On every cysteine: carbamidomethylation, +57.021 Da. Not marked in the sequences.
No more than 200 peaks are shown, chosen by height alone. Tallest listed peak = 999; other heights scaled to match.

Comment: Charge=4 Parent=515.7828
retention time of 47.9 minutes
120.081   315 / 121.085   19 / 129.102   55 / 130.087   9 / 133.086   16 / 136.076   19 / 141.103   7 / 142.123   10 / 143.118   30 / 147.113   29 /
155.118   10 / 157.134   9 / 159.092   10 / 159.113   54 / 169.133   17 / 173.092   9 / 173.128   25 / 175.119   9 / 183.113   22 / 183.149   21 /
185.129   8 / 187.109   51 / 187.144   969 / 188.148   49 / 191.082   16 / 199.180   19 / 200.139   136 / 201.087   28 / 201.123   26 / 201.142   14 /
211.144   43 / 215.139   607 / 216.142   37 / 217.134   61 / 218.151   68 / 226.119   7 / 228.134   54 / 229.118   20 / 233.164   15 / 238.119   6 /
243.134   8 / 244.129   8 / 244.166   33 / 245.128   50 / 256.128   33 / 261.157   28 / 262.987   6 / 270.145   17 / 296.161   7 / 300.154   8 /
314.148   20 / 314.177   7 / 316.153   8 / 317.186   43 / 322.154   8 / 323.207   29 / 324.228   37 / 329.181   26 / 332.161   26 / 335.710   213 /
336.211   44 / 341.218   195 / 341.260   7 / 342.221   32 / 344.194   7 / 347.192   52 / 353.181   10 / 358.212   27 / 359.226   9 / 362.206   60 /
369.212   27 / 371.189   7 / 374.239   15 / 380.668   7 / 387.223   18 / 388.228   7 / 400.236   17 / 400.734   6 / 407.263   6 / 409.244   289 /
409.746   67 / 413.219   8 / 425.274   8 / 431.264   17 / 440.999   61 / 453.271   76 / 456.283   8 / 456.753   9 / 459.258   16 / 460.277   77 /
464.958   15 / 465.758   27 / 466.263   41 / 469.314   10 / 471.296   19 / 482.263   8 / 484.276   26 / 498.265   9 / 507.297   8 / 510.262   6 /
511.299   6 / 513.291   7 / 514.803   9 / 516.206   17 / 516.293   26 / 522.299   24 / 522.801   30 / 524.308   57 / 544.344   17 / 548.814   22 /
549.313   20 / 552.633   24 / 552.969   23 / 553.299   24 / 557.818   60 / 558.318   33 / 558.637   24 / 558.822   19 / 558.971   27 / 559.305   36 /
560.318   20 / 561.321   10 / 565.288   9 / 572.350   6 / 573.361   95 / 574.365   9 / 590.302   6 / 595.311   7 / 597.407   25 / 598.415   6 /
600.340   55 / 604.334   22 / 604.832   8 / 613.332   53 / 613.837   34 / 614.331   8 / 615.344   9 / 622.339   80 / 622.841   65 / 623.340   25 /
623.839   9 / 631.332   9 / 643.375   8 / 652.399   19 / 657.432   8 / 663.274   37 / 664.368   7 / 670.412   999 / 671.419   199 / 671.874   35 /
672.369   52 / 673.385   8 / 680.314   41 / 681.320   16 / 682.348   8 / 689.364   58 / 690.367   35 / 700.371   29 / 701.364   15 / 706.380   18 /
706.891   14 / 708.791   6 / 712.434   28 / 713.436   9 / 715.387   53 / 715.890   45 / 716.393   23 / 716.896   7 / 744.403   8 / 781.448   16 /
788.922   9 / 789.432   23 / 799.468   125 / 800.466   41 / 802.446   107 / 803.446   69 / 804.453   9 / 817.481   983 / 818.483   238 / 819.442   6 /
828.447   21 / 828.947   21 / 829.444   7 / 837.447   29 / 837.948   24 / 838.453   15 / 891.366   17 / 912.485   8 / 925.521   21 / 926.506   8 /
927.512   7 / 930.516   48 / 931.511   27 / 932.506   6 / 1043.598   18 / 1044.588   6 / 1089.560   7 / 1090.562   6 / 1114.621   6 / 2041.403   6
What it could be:
- VSSLPFSVEALMSDKKPPK (confidence 99%)
PTMs: none
Chemical formula: C93H154N22O28S
Mass error: -0.1 ppm
Intensity explained: 24%
Bond coverage: 16 of 18
Protein: Homeobox protein MSX-2 (MSX2, P35548)
Position in protein: 42-60
Protein's organism: Homo sapiens
Observed mass: 2059.102 Da
Peak labels:
  147.11 y1
  244.17 y2
  341.22 y3
  469.31 y4
  597.41 y5
  712.43 y6
  799.47 y7
  400.24 y7++
  930.52 y8
  465.76 y8++
  1043.60 y9
  522.30 y9++
  1114.62 y10
  557.82 y10++
  622.34 y11++
  671.87 y12++
  715.39 y13++
  788.92 y14++
  837.45 y15++
  558.64 y15+++
  187.11 b2
  387.22 b4
  484.28 b5
  129.10 y1-H2O
  130.09 y1-NH3
  323.21 y3-H2O
  781.45 y7-H2O
  456.75 y8-H2O++
  513.29 y9-H2O++
  548.81 y10-H2O++
  706.38 y13-H2O++
  828.45 y15-H2O++
  256.13 b3-H2O
  369.21 b4-H2O
  466.26 b5-H2O
  613.33 b6-H2O
  700.37 b7-H2O
  159.11 a2
  359.23 a4
  456.28 a5
  300.15 int(VEA)
  314.15 int(PFS-H2O)
  316.15 int(SVE)
  332.16 int(PFS)
  358.21 int(LPF)
  459.26 int(SDKK)
  120.08 F immonium
  121.09 F immonium isotope
  342.22 y3 isotope
  388.23 b4 isotope
  400.73 y7++ isotope
  522.80 y9++ isotope
  549.31 y10-H2O++ isotope
  558.32 y10++ isotope
  558.82 y10++ 2nd isotope
  558.97 y15+++ isotope
  559.31 y15+++ 2nd isotope
  598.42 y5 isotope
  614.33 b6-H2O isotope
  622.84 y11++ isotope
  623.34 y11++ 2nd isotope
  623.84 y11++ 3rd isotope
  713.44 y6 isotope
  715.89 y13++ isotope
  716.39 y13++ 2nd isotope
  716.90 y13++ 3rd isotope
  800.47 y7 isotope
  828.95 y15-H2O++ isotope
  829.44 y15-H2O++ 2nd isotope
  837.95 y15++ isotope
  838.45 y15++ 2nd isotope

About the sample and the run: The sample was taken from Homo sapiens. Proteins were subjected to digestion with trypsin. Fragmentation method: HCD.